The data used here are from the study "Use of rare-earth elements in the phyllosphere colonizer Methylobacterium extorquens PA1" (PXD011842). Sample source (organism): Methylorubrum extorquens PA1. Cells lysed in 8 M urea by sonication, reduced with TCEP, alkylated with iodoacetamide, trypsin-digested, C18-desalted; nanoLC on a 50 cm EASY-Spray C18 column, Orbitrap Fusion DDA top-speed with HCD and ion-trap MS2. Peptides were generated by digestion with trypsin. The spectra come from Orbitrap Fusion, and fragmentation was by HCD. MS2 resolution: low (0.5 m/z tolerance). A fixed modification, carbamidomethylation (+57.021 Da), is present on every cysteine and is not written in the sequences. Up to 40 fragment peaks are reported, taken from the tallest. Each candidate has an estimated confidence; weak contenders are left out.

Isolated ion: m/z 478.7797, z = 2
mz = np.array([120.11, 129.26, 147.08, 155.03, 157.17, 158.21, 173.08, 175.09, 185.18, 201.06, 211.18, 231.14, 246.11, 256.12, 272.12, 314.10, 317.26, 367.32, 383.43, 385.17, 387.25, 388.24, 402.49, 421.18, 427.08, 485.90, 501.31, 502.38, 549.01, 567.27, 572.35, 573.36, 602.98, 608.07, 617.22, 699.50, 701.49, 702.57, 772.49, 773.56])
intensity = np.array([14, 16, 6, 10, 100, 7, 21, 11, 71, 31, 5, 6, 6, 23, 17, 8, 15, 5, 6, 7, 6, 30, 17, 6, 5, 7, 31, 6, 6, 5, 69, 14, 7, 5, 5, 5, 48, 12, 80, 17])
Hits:
- ALAEALAAAR - 99%
Molecular formula: C41H73N13O13
Bonds covered: 8 of 9
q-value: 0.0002
Organism: Methylorubrum extorquens
Order not shown by the fragments: A1-L2
Peak annotations: 157.17 [a2] | 175.09 [y1] | 185.18 [b2] | 246.11 [y2] | 256.12 [b3] | 317.26 [y3] | 367.32 [b4-H2O] | 385.17 [b4] | 388.24 [y4] | 501.31 [y5] | 502.38 [y5 M+1] | 572.35 [y6] | 573.36 [y6 M+1] | 701.49 [y7] | 702.57 [y7 M+1] | 772.49 [y8] | 773.56 [y8 M+1]